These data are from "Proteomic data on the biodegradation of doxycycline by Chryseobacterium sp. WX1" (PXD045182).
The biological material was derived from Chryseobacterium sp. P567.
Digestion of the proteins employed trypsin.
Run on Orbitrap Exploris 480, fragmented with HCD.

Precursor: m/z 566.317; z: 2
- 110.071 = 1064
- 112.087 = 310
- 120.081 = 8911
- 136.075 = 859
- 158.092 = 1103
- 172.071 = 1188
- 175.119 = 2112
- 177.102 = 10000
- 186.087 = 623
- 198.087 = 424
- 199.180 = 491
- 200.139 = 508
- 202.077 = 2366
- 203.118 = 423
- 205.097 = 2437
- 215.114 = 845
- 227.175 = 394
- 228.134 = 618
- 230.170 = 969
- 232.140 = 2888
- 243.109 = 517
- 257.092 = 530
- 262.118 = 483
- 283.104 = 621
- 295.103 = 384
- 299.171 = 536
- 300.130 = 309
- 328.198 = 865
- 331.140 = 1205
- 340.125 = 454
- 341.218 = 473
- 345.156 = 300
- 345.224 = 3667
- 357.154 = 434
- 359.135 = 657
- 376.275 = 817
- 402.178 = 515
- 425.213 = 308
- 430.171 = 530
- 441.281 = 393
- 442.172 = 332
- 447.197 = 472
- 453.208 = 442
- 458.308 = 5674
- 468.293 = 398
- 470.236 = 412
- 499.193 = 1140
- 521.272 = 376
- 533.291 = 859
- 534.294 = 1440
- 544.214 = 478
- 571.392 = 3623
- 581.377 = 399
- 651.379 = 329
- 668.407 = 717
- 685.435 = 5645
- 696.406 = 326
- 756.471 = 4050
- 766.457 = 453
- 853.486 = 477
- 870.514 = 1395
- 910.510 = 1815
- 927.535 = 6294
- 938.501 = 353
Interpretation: GFGNANIILGR, probability 0.99
Modified residues: none | Calculated monoisotopic mass: 1130.6196 Da | Matched intensity: 80% | Backbone bonds with an ion: 9 of 10 | Residues whose order the peaks leave open: G1-F2
Fragment ions: 112.087 (immonium R-NH3), 120.081 (immonium F), 158.092 (y1-NH3+), 172.071 (GN internal), 175.119 (y1+), 177.102 (a2+), 186.087 (NA internal), 199.180 (II-CO internal), 200.139 (NI-CO internal), 205.097 (b2+), 215.114 (y2-NH3+), 227.175 (II internal), 228.134 (NI internal), 232.140 (y2+), 243.109 (GNA internal), 262.118 (b3+), 299.171 (ANI internal), 300.130 (NAN internal), 328.198 (y3-NH3+), 341.218 (NII internal), 345.224 (y3+), 357.154 (GNAN internal), 359.135 (b4-NH3+), 430.171 (b5-NH3+), 441.281 (y4-NH3+), 447.197 (b5+), 458.308 (y4+), 544.214 (b6-NH3+), 571.392 (y5+), 668.407 (y6-NH3+), 685.435 (y6+), 756.471 (y7+), 853.486 (y8-NH3+), 870.514 (y8+), 910.510 (y9-NH3+), 927.535 (y9+)